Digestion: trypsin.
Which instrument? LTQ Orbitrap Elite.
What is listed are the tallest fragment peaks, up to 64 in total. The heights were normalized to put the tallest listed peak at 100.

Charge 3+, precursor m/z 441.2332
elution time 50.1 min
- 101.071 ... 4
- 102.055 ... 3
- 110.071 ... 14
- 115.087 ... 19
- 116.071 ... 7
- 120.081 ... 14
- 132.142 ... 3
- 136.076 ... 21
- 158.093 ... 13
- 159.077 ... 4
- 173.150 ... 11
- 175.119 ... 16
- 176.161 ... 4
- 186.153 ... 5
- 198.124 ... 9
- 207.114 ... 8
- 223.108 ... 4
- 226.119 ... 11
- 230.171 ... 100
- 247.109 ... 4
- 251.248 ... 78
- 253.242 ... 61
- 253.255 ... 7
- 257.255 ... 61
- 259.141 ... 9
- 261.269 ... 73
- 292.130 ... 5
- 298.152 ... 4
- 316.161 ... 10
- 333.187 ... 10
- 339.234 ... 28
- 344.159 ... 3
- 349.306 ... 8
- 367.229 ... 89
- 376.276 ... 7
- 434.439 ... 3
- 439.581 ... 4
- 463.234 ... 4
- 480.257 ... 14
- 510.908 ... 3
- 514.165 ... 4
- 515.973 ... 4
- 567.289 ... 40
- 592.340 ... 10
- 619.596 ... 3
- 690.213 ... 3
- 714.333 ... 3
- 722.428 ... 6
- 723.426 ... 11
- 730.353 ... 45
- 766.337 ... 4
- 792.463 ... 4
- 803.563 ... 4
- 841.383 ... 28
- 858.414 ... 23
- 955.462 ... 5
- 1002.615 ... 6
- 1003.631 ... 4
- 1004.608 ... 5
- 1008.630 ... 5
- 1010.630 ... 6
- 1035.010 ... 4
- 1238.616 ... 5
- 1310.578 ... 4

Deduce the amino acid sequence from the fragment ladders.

The precursor has m/z 441.2332 and charge 3+, which gives a neutral mass of 1320.678 Da.

In the y series, reading runs from the C-terminus and begins at water plus a proton (19.018):
y1 175.119: +156.101 = R
y3 333.187: +158.068 = a gap, perhaps A + S, or G + T
y4 480.257: +147.070 = F
y5 567.289: +87.032 = S
y6 730.353: +163.064 = Y
y7 858.414: +128.061 = Q
y8 955.462: +97.048 = P
Remaining mass between the last y ion and MH+: 366.22 = H with the terminal +229.16

From a start of one proton (1.007), the b ions read from the N-terminal end:
b1 367.229: +366.222 = H with the terminal +229.16
b3 592.340: +225.111 = a gap, perhaps P + Q

These singly charged ions give only part of the sequence: [+229.1629]-HPQYSF[158.068 Da]R.

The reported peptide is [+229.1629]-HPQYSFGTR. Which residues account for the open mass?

The gap of 158.068 is GT, calculated 158.069.
Calculated mass 1320.678 Da; observed 1320.678 Da.

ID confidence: 99%
Annotation:
101.071	immonium Q
110.071	immonium H
120.081	immonium F
136.076	immonium Y
158.093	y1-17
175.119	y1
230.171	intact tag
259.141	y2-17
292.130	int. SFG
316.161	y3-17
333.187	y3
339.234	a1
367.229	b1
463.234	y4-17
480.257	y4
567.289	y5
592.340	b3
730.353	y6
841.383	y7-17
858.414	y7
955.462	y8